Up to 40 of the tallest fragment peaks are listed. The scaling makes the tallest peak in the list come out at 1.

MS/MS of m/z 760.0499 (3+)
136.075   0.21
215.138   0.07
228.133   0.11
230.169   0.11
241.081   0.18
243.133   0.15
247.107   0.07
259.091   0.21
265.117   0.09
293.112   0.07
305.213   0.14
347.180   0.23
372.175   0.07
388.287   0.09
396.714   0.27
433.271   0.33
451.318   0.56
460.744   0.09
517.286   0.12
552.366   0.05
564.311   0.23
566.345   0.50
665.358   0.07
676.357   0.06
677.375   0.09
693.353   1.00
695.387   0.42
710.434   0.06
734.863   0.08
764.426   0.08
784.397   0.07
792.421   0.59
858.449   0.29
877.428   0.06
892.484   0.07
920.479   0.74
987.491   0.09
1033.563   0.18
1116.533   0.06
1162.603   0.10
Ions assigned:
451.318	y1 +K[TMTpro]
566.345	y2 +D
695.387	y3 +E
858.449	y4 +Y
987.491	y5 +E
1116.533	y6 +E
433.271	b1 +[TMTpro]-Q
564.311	b2 +M
693.353	b3 +E
792.421	b4 +V
920.479	b5 +Q
1033.563	b6 +L
1162.603	b7 +E
677.375	y3-H2O
734.863	y9-H2O²⁺
784.397	y10-H2O²⁺
665.358	a3
764.426	a4
892.484	a5
215.138	int. LE-CO
228.133	int. VQ
241.081	int. EE-H2O
243.133	int. LE
259.091	int. EE
265.117	int. EY-CO
293.112	int. EY
372.175	int. LEE
136.075	imm. Y
305.213	cleaved tag
Best hit: [TMTpro]-QMEVQLEEEYEDK[TMTpro] - 0.99
Mods: a TMTpro tag on the N-terminus and a TMTpro tag on K13
Precursor error: -2.3 ppm
Protein match: Unconventional myosin-XVIIIa (MYO18A, Q92614)
Residues: 1610-1622
Taxon: Homo sapiens
Observed mass: 2277.128 Da
Order taken from the database: none

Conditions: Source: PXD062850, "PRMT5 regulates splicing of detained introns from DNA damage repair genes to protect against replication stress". The sample was prepared from Homo sapiens. Sample conditions: material: Merkel cell carcinoma cells. Enzyme: trypsin. The peptide ions were fragmented by HCD; the mass spectrometer was Orbitrap Eclipse.